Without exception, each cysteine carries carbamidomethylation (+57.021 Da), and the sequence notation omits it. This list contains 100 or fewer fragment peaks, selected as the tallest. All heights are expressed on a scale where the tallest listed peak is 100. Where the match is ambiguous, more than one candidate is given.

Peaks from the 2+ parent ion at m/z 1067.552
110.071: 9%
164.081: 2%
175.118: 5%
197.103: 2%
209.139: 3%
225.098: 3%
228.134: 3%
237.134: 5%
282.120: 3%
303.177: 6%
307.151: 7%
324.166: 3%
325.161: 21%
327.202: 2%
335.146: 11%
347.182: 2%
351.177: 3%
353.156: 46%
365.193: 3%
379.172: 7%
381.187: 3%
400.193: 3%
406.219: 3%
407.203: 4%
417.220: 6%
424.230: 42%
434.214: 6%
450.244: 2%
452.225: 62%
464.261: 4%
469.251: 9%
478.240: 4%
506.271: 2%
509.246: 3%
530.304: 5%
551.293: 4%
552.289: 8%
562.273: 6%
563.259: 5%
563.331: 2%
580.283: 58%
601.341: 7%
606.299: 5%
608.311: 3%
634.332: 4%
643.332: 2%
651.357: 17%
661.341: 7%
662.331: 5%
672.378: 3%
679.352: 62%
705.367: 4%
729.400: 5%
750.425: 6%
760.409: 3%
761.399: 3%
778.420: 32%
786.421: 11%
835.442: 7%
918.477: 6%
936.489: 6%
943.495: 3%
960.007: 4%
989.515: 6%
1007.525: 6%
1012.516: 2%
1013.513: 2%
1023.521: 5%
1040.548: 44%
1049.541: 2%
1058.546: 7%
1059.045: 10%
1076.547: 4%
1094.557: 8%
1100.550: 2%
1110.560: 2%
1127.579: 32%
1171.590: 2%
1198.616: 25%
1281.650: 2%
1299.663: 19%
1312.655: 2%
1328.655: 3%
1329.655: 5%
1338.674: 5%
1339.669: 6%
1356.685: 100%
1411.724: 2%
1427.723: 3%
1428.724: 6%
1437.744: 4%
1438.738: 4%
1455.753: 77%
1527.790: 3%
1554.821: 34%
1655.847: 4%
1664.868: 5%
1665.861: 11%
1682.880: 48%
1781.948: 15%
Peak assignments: no ion series assigned
ID: no confident match
Precursor neutral mass: 2133.089 Da

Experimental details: Biological source: Prevotella intermedia ATCC 25611 = DSM 20706. Sample conditions: strain: ATCC 25611. Digestion was done with trypsin. The mass spectrometer used for acquisition was Orbitrap Fusion Lumos.